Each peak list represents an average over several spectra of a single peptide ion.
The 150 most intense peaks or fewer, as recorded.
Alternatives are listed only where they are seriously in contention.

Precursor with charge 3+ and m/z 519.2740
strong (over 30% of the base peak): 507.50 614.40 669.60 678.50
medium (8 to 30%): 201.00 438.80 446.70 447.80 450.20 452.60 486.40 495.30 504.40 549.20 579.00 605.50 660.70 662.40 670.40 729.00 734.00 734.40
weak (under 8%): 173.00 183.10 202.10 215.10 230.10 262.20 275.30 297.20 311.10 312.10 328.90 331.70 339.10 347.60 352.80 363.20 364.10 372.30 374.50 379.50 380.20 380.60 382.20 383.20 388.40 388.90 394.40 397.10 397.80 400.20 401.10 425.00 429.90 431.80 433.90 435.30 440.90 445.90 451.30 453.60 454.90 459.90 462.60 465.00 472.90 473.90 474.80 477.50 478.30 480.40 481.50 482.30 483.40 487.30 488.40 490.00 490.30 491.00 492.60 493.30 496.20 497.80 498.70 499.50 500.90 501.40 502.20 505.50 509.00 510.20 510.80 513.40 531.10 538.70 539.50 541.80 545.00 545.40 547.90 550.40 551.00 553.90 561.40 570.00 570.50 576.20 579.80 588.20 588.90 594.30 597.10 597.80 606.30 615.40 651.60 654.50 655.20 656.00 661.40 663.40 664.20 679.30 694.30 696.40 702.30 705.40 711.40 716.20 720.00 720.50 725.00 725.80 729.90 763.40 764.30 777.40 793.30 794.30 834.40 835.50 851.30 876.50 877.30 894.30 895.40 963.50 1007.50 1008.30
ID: VTQAGHQATIVSTDK (99%)
Modifications: none; Chemical formula: C65H110N20O24; Theoretical neutral mass: 1554.8002 Da; Share of listed intensity explained: 54%; Backbone bonds with an ion: 9 of 14; From protein: Flap endonuclease Xni (ygdG, P38506); Location: 114-128; Protein's organism: Escherichia coli; Stretches of unproven order: G5-A8, T13-K15
Peak assignments:
* 678.50 = y13²⁺
* 669.60 = y13-H2O²⁺
* 614.40 = y12²⁺
* 729.00 = y14²⁺
* 579.00 = y11²⁺
* 549.20 = y5
* 452.60 = y13³⁺
* 495.30 = b10-H2O²⁺
* 504.40 = b10²⁺
* 450.20 = y4
* 486.40 = y14³⁺
* 662.40 = y6
* 438.80 = b9-H2O²⁺
* 605.50 = y12-H2O²⁺
* 763.40 = y7
* 663.40 = y6+i
* 553.90 = b11²⁺
* 400.20 = b4
* 363.20 = y3
* 383.20 = b4-NH3
* 331.70 = y6²⁺
* 764.30 = y7+i
* 451.30 = y4+i
* 793.30 = b8
* 401.10 = b4+i
* 794.30 = b8+i
* 364.10 = y3+i

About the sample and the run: The sample was prepared from Escherichia coli. Fragmentation used: CID. Fragments were measured at unit resolution, so match them within 0.5 m/z.